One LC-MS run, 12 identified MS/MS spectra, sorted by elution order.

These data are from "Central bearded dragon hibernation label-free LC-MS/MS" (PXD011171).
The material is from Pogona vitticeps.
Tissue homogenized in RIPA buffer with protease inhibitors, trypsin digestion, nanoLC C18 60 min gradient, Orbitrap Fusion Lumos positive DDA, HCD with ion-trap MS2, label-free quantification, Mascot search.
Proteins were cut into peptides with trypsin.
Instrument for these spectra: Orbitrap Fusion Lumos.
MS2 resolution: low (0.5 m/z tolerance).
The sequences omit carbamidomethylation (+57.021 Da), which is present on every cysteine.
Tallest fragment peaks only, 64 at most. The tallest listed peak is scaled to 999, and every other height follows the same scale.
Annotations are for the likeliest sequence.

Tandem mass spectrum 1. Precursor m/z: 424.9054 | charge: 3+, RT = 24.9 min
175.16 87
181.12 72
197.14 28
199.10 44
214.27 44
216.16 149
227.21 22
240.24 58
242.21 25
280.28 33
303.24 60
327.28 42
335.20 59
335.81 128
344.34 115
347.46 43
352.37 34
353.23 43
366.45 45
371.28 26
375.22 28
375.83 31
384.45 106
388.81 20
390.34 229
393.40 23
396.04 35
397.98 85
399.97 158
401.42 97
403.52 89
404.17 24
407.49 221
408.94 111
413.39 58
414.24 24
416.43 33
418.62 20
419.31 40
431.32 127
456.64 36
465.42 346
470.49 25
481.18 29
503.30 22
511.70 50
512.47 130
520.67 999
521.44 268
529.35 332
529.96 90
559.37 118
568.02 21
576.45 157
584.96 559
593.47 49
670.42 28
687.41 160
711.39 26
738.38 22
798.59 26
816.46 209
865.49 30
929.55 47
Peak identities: 175.16 [y1] | 303.24 [y2] | 431.32 [y3] | 559.37 [y4] | 687.41 [y5] | 344.34 [y5^2+] | 816.46 [y6] | 408.94 [y6^2+] | 929.55 [y7] | 465.42 [y7^2+] | 529.35 [y8^2+] | 593.47 [y9^2+] | 216.16 [b2] | 399.97 [y6-H2O^2+] | 199.10 [b2-NH3]
Candidate sequences:
1. SQQLEQKQKR [0.99]
Mods: none
Share of listed intensity explained: 33%
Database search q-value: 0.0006

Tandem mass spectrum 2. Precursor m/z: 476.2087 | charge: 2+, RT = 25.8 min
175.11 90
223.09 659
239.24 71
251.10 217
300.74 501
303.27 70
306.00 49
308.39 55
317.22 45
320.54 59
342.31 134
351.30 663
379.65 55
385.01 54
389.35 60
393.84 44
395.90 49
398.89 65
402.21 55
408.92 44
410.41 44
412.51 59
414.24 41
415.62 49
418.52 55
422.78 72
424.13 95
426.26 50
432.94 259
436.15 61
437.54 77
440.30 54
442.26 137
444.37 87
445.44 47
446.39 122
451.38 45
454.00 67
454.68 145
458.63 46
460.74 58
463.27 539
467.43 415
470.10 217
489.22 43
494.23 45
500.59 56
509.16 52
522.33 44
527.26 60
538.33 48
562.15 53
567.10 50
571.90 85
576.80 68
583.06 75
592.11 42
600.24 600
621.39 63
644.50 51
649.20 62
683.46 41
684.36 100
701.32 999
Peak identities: 175.11 [y1] | 303.27 [y2] | 463.27 [y3] | 600.24 [y4] | 300.74 [y4^2+] | 701.32 [y5] | 351.30 [y5^2+] | 432.94 [y6^2+] | 251.10 [b2] | 489.22 [b4] | 649.20 [b5] | 684.36 [y5-NH3] | 342.31 [y5-H2O^2+] | 223.09 [a2] | 467.43 [precursor-H2O^2+]
Candidate sequences:
1. SYTHCQR [0.95]
Mods: only the fixed ones
Share of listed intensity explained: 63%
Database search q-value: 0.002

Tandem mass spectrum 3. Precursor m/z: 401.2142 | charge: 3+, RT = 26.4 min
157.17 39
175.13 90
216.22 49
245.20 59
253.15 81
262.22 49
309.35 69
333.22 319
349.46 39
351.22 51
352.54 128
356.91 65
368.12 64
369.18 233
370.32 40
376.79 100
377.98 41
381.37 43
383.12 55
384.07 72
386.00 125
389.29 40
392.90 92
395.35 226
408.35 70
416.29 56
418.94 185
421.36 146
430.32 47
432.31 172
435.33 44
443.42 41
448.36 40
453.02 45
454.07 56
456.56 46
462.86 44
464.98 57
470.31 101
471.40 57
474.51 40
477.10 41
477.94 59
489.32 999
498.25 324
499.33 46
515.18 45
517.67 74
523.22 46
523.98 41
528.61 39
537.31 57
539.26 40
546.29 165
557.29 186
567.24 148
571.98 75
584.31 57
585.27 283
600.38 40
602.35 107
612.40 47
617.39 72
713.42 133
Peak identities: 175.13 [y1] | 262.22 [y2] | 333.22 [y3] | 432.31 [y4] | 489.32 [y5] | 617.39 [y6] | 352.54 [y7^2+] | 369.18 [b3] | 498.25 [b4] | 585.27 [b5] | 713.42 [b6] | 386.00 [b7^2+] | 157.17 [y1-H2O] | 351.22 [b3-H2O] | 567.24 [b5-H2O] | 376.79 [b7-H2O^2+] | 395.35 [precursor-H2O^3+] | 370.32 [b3 isotope] | 499.33 [b4 isotope]
Candidate sequences:
1. RPDESKGVASR [0.99]
Mods: none
Share of listed intensity explained: 55%
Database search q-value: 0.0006

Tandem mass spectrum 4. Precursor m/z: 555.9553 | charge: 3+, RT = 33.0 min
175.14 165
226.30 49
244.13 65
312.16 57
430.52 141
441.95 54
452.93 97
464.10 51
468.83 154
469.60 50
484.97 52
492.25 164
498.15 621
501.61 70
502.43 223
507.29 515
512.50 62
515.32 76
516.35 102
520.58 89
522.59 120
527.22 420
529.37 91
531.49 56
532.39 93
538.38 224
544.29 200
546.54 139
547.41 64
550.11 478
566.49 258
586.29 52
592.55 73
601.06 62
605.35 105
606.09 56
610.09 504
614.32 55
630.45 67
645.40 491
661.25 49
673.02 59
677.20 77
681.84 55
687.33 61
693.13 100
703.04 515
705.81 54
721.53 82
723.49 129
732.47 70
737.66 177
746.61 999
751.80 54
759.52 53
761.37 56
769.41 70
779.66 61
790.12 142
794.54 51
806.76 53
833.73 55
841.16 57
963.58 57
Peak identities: 452.93 [y9^2+] | 502.43 [y10^2+] | 566.49 [y11^2+] | 610.09 [y12^2+] | 645.40 [y13^2+] | 790.12 [y16^2+] | 527.22 [y16^3+] | 175.14 [y1 or b2] | 498.15 [y15^3+ or b16^3+] | 703.04 [y14^2+ or b15^2+] | 737.66 [b16-H2O^2+ or y15-H2O^2+] | 746.61 [y15^2+ or b16^2+] | 550.11 [precursor-H2O^3+]
Candidate sequences:
1. SSSDASKVTSRGAGLSR [0.99]
Mods: none
Share of listed intensity explained: 53%
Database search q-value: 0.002

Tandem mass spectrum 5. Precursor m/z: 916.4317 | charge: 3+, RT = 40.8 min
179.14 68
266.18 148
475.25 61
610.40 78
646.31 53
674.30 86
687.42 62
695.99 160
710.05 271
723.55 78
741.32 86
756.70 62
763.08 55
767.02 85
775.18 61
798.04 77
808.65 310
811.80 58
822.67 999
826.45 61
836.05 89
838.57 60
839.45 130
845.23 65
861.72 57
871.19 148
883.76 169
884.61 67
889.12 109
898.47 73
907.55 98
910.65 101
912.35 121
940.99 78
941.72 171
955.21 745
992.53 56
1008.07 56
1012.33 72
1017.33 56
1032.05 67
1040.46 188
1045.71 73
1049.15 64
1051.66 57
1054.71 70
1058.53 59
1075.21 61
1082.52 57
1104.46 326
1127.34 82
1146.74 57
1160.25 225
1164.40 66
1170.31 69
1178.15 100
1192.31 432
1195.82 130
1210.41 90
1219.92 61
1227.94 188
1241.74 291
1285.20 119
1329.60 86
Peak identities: 179.14 [y1] | 266.18 [y2] | 839.45 [y7] | 1104.46 [y10] | 1329.60 [y12] | 610.40 [b11^2+] | 674.30 [b13^2+] | 710.05 [b14^2+] | 822.67 [b16^2+] | 871.19 [b17^2+] | 955.21 [b19^2+] | 1192.31 [b23^2+] | 1241.74 [b24^2+] | 1285.20 [b25^2+]
Candidate sequences:
1. SRSRTLSQSSEAGAPQPPAPTM(+15.99)EVSC [0.90]
Mods: oxidation on M22
Share of listed intensity explained: 46%
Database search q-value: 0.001

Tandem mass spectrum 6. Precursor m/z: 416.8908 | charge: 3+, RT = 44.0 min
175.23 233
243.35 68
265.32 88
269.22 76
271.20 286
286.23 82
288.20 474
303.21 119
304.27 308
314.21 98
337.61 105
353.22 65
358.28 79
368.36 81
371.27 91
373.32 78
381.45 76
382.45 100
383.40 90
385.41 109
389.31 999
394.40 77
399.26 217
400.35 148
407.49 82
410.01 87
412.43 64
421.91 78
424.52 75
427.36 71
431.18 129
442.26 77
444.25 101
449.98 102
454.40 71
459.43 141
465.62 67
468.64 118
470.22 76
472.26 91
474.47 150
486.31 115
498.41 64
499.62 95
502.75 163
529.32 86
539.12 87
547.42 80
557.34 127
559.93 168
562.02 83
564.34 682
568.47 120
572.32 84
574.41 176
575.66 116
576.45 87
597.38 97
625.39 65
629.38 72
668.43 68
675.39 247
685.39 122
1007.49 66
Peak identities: 175.23 [y1] | 304.27 [y2] | 564.34 [y4] | 382.45 [y6^2+] | 1007.49 [y8] | 568.47 [y9^2+] | 371.27 [b3] | 486.31 [b4] | 557.34 [b5] | 685.39 [b6] | 286.23 [y2-H2O] | 399.26 [y3-H2O] | 675.39 [y5-NH3] | 353.22 [b3-H2O] | 668.43 [b6-NH3]
Candidate sequences:
1. IKEDAQFLER [0.99]
Mods: none
Share of listed intensity explained: 30%
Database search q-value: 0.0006

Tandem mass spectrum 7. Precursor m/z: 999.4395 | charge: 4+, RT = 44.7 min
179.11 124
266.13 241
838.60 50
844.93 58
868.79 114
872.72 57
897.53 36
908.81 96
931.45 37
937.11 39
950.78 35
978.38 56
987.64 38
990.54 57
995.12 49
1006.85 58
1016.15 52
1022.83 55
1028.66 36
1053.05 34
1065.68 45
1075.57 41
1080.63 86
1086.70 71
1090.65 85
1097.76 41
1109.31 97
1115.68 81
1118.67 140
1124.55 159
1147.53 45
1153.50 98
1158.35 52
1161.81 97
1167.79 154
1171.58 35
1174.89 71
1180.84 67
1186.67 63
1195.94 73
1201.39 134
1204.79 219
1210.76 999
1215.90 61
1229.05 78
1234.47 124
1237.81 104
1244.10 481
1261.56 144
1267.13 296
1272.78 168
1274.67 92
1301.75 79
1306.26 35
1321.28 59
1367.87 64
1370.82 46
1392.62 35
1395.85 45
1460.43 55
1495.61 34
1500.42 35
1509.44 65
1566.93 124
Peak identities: 179.11 [y1] | 266.13 [y2] | 1204.79 [y10] | 1261.56 [y11] | 1392.62 [y12] | 990.54 [b11] | 868.79 [b26^3+] | 1367.87 [b27^2+] | 1460.43 [b29^2+] | 1566.93 [b31^2+] | 1090.65 [b32^3+] | 1124.55 [b33^3+] | 1210.76 [b35^3+] | 1244.10 [b36^3+] | 1186.67 [y10-H2O] | 1272.78 [b14-H2O] | 1370.82 [b15-NH3] | 995.12 [precursor-H2O^4+]
Candidate sequences:
1. TASLTSAGSVDGSRPRACTHSESSEAMGQVNHTMEVSC [0.90]
Mods: only the fixed ones
Share of listed intensity explained: 50%
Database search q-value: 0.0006

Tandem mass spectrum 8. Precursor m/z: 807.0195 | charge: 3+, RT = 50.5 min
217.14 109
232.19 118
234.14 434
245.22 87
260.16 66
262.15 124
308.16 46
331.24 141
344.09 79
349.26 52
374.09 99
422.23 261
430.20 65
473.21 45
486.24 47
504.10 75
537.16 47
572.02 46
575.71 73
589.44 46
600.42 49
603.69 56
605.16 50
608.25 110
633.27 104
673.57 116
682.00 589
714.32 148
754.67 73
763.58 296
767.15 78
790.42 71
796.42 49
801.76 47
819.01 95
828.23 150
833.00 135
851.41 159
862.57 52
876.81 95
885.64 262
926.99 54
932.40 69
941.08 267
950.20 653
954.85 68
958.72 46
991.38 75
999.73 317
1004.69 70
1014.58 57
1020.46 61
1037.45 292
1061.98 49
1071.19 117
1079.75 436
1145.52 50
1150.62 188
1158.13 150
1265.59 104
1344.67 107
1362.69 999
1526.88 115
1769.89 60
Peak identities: 349.26 [y3] | 486.24 [y4] | 600.42 [y5] | 714.32 [y6] | 851.41 [y7] | 1037.45 [y9] | 1150.62 [y10] | 575.71 [y10^2+] | 1265.59 [y11] | 1362.69 [y12] | 682.00 [y12^2+] | 763.58 [y13^2+] | 828.23 [y14^2+] | 1769.89 [y15] | 885.64 [y15^2+] | 950.20 [y16^2+] | 999.73 [y17^2+] | 1079.75 [y18^2+] | 262.15 [b2] | 422.23 [b3] | 331.24 [y3-H2O] | 932.40 [y8-H2O] | 1020.46 [y9-NH3] | 1344.67 [y12-H2O] | 819.01 [y14-H2O^2+] | 941.08 [y16-H2O^2+] | 234.14 [a2] | 633.27 [b5-NH3 or y11^2+] | 876.81 [y15-NH3^2+ or y15-H2O^2+]
Candidate sequences:
1. NFCVEDEYPDLSVHNNHMAK [0.99]
Mods: only the fixed ones
Share of listed intensity explained: 72%
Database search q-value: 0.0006

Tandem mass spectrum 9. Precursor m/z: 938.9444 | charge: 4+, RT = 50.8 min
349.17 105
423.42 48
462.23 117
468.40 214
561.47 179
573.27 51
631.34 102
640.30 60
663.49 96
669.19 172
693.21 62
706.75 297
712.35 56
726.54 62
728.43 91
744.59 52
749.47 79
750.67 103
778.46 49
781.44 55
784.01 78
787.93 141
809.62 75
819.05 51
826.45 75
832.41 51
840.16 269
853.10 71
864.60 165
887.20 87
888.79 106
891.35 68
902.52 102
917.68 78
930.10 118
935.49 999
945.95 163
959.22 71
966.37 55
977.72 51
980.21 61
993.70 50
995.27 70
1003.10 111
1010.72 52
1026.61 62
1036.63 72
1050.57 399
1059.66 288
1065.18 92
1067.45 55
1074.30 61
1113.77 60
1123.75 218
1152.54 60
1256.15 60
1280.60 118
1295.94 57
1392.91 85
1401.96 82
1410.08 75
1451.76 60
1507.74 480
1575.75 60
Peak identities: 349.17 [y3] | 462.23 [y4] | 561.47 [y5] | 935.49 [y8] | 468.40 [y8^2+] | 1050.57 [y9] | 1507.74 [y14] | 640.30 [b6] | 1451.76 [b13] | 840.16 [b15^2+] | 888.79 [b16^2+] | 945.95 [b17^2+] | 1003.10 [b18^2+] | 1059.66 [b19^2+] | 706.75 [b19^3+] | 1123.75 [b20^2+] | 1152.54 [b21^2+] | 669.19 [b18^3+ or b12^2+]
Candidate sequences:
1. HGGYKPSDQHKTDLNPDNLQGGDDLDPNYVLSSR [0.99]
Mods: none
Share of listed intensity explained: 56%
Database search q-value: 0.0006

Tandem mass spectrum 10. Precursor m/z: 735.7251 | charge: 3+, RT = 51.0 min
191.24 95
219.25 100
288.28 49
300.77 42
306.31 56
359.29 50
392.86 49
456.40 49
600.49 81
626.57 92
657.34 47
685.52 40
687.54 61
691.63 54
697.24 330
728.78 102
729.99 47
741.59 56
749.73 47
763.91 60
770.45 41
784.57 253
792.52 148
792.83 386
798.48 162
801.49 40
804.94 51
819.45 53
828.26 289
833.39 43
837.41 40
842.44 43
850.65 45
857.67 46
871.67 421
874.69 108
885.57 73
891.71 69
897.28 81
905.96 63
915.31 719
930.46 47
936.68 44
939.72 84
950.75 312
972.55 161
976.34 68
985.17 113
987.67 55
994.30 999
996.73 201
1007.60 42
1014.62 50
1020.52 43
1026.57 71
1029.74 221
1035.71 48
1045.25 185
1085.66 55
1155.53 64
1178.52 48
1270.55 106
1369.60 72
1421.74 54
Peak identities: 600.49 [y6] | 300.77 [y6^2+] | 687.54 [y7] | 784.57 [y8] | 392.86 [y8^2+] | 885.57 [y9] | 972.55 [y10] | 1085.66 [y11] | 728.78 [y14^2+] | 792.83 [y16^2+] | 828.26 [y17^2+] | 871.67 [y18^2+] | 915.31 [y19^2+] | 950.75 [y20^2+] | 994.30 [y21^2+] | 1029.74 [y22^2+] | 219.25 [b2] | 306.31 [b3] | 1007.60 [b11] | 1421.74 [b15] | 985.17 [y21-H2O^2+] | 359.29 [b4-H2O] | 191.24 [a2]
Candidate sequences:
1. FASASSAGATRLLSTPSPGASLR [0.99]
Mods: none
Share of listed intensity explained: 61%
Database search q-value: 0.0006

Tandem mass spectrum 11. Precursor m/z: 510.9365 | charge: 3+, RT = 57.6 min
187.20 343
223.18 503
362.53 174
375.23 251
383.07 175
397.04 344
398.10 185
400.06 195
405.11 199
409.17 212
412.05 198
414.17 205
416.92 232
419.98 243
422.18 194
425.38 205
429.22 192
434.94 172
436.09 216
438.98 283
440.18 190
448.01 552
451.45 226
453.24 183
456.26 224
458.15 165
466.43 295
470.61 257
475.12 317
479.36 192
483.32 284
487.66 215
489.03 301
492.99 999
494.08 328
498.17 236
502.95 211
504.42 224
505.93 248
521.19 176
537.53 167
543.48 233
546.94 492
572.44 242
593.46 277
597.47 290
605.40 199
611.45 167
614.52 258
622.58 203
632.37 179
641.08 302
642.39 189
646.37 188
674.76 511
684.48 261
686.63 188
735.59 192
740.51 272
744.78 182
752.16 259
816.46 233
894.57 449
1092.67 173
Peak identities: 684.48 [y5] | 894.57 [y7] | 448.01 [y7^2+] | 1092.67 [y9] | 546.94 [y9^2+] | 641.08 [y11^2+] | 605.40 [b11^2+] | 223.18 [a2] | 597.47 [y4 or y10^2+]
Candidate sequences:
1. SYSTPTPLSKFFR [0.99]
Mods: none
Share of listed intensity explained: 19%
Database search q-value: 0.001

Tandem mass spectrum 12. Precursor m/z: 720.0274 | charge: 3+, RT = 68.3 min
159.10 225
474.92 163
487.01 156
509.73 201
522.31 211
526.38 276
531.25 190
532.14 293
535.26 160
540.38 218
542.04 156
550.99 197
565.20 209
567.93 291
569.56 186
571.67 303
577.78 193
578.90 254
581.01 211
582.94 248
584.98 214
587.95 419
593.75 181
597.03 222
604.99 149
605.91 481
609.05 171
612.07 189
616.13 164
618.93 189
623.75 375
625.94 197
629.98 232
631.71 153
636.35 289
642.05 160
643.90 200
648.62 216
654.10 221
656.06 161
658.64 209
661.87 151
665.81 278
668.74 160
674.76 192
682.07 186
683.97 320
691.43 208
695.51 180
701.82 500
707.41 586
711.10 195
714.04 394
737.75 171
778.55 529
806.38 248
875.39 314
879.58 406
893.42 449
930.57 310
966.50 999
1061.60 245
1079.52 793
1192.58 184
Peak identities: 522.31 [y4] | 636.35 [y5] | 707.41 [y6] | 778.55 [y7] | 879.58 [y8] | 966.50 [y9] | 806.38 [b9] | 893.42 [b10] | 1192.58 [b12] | 597.03 [b12^2+] | 875.39 [b10-H2O] | 587.95 [b12-H2O^2+] | 682.07 [b14-H2O^2+] | 531.25 [b11-H2O^2+ or y10-H2O^2+] | 540.38 [b11^2+ or y10^2+] | 1079.52 [b11 or y10] | 714.04 [precursor-H2O^3+] | 159.10 [immonium W]
Candidate sequences:
1. VGSHPEGAASWLSTAANFLSR [0.90]
Mods: none
Share of listed intensity explained: 40%
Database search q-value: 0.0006